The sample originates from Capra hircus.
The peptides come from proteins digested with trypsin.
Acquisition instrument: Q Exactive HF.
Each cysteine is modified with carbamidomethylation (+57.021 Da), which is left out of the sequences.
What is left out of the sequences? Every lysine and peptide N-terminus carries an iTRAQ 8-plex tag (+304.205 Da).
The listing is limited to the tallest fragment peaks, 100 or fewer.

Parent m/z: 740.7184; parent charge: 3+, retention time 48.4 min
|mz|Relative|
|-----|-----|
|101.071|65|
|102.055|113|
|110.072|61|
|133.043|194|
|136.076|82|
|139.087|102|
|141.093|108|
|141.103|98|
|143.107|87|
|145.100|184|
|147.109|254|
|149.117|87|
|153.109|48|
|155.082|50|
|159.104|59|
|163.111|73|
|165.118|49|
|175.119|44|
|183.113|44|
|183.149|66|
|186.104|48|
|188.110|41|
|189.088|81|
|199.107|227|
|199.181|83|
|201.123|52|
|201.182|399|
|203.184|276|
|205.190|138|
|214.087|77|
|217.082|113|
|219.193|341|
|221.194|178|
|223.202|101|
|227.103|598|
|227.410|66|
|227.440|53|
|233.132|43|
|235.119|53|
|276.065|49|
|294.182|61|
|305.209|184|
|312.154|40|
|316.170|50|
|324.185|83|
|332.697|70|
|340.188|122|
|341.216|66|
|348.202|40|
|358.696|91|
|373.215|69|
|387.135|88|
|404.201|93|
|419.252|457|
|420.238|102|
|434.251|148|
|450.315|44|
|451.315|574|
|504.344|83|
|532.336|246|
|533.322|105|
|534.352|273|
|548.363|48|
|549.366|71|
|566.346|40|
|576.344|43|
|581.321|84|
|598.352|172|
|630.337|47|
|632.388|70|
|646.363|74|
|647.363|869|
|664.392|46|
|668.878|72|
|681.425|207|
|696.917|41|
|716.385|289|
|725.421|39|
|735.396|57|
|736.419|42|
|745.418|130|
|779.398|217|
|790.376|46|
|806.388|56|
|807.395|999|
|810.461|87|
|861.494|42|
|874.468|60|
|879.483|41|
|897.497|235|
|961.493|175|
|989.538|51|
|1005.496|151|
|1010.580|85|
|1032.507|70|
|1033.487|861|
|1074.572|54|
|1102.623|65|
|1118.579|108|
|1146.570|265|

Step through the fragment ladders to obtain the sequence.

The precursor has m/z 740.7184 and charge 3+, which gives a neutral mass of 2219.133 Da.

y-ion series, C-terminus onward, starting at 19.018 (water plus a proton):
y1 451.315: +432.297 = K(+304.21)
y2 598.352: +147.037 = M(+15.99)
y3 745.418: +147.066 = F
y4 874.468: +129.050 = E
y5 961.493: +87.025 = S
y6 1074.572: +113.079 = L/I
From the final y ion to the full peptide (MH+): 1145.57 = a stretch of undetermined residues

b ions read from the N-terminal end; the starting point is a proton (1.007):
b1 419.252: +418.245 = N with the terminal +304.21
b2 532.336: +113.084 = L/I
b3 647.363: +115.027 = D
b4 807.395: +160.032 = C(+57.02)
b6 1033.487: +226.092 = a gap, perhaps E + P
b7 1146.570: +113.083 = L/I

Result: NLDC<226.092>LLSEFM[Oxidation]K, incomplete where a mass is shown. L is written for L/I.

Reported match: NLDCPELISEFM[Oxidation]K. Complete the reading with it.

226.092 = PE (calculated 226.095)
Peptide mass: 2219.143 Da (calculated).

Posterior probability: 99%
Peak assignments:
y1	451.315
y2	598.352
y3	745.418
y3²⁺	373.215
y4	874.468
y5	961.493
y6	1074.572
b1	419.252
b2	532.336
b3	647.363
b4	807.395
b6	1033.487
b7	1146.570
y2-CH4SO	534.352
y2-NH3	581.321
y3-CH4SO²⁺	341.216
y4-CH4SO	810.461
y5-CH4SO	897.497
y6-CH4SO	1010.580
b3-NH3	630.337
b4-NH3	790.376
a2	504.344
a4	779.398
a6	1005.496
a7	1118.579
Imm-E	102.055
Imm-C(cam)	133.043
intact tag	305.209